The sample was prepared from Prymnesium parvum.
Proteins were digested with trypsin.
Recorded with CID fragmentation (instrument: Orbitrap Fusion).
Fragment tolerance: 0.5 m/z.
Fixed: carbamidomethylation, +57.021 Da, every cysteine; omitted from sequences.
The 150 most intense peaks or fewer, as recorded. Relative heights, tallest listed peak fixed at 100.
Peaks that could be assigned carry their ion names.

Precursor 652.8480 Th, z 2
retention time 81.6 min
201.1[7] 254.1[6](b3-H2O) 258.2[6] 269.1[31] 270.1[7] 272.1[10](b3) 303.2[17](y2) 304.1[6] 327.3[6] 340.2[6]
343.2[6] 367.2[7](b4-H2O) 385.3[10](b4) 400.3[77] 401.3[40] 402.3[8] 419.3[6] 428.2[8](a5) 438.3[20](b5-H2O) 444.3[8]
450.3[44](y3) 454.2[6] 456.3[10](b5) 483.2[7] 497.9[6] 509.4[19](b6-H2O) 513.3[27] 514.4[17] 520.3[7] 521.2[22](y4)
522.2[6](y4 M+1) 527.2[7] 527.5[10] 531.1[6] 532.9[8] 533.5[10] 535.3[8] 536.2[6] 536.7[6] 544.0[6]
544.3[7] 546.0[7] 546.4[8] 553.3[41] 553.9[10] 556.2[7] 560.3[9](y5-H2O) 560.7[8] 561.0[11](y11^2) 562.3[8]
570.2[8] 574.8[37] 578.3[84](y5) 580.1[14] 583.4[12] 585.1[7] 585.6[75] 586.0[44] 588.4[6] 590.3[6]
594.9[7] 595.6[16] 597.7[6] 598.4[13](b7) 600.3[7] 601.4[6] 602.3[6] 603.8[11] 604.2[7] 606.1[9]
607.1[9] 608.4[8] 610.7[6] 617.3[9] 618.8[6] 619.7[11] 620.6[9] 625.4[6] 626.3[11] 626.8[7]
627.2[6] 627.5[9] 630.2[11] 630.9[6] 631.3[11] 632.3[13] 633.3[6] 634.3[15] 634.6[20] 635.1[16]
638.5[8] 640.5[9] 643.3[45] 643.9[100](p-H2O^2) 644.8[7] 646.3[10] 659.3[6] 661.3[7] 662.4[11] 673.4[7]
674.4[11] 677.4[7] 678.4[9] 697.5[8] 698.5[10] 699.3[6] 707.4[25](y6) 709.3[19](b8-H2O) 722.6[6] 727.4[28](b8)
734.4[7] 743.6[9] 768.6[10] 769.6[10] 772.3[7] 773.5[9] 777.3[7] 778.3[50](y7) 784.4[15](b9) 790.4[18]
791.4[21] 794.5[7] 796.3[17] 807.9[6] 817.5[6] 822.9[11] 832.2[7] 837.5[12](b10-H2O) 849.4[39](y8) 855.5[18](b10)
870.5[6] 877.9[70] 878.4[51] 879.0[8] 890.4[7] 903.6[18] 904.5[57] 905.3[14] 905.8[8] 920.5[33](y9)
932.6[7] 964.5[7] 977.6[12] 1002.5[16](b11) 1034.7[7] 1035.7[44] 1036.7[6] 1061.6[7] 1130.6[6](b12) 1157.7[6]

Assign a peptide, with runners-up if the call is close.
LASLAAAEGAFQR
How sure: confident